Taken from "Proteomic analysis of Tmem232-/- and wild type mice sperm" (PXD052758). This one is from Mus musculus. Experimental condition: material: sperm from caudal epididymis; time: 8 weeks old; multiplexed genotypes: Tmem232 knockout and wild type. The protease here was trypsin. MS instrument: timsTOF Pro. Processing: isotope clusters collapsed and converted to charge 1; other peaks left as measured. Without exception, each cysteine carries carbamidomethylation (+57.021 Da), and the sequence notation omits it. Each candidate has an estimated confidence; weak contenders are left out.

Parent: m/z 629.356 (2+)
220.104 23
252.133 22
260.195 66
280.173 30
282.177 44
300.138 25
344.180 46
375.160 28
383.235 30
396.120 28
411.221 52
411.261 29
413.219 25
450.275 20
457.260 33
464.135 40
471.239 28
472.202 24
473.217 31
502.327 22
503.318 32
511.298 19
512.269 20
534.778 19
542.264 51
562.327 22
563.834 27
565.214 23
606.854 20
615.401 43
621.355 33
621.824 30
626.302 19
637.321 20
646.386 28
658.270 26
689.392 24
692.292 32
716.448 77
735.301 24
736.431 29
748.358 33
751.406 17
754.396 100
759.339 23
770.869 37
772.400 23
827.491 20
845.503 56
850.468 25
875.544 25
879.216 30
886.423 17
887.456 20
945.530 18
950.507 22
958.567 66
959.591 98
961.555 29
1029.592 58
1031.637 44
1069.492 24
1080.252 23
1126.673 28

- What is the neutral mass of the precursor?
  1256.697 Da, from (m/z − 1.00728) × 2.

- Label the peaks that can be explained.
  716.45 y6, 958.57 y8, 260.20 y2, 845.50 y7, 411.22 int. PALE, 542.26 b5, 344.18 int. LET, 282.18 int. PAL, 615.40 y5, 457.26 int. LETL, 473.22 int. ETLE, 1126.67 y10, 563.83 y10 2+, 300.14 b3, 413.22 b4, 502.33 y4, 512.27 int. PALET, 827.49 y7-H2O

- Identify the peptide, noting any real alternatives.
  MPALETLEILK (prob. 99%)

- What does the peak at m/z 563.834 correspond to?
  m/z 563.834, ion y10 2+, the last 10 residues (PALETLEILK), charge 2+.